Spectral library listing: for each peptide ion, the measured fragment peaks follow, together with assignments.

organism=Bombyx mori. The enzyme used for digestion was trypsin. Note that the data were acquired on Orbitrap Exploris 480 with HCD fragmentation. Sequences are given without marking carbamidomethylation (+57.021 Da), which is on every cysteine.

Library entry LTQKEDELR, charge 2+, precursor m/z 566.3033
119.082 11
125.107 6
129.103 53
130.087 8
136.076 6
142.123 10
147.113 11
152.107 5
158.093 8 y1-NH3
169.134 9
173.130 7
175.119 39 y1
187.144 35 a2
195.077 8
197.129 17 b2-H2O
201.124 8
211.107 6
212.104 6 int TQ-H2O
215.139 19 b2
216.134 4
218.150 7
228.135 11
228.281 7
230.113 19 int TQ
232.140 10
239.151 12
240.103 5
240.134 27
244.167 6
288.203 43 y2
322.189 8
325.189 11 b3-H2O
360.235 7
379.201 11
388.704 4
395.209 14 y6^2+
417.247 20 y3
443.720 5
450.233 25 y7-H2O^2+
450.728 39 y7-NH3^2+
459.237 6 y7^2+
483.238 13
500.757 9 y8-H2O^2+
509.763 36 y8^2+
514.754 12
515.255 13
532.274 27 y4
548.230 4
549.236 6
557.297 13 precursor-H2O^2+
643.296 8
661.317 77 y5
671.311 4
675.350 11
772.392 5 y6-NH3
775.390 7
776.399 17
789.413 100 y6
789.601 5
799.420 4
887.424 8
899.457 10 y7-H2O
900.447 18 y7-NH3
904.450 11
917.476 44 y7
1018.514 15 y8
1028.509 6
Chance of being right: 0.99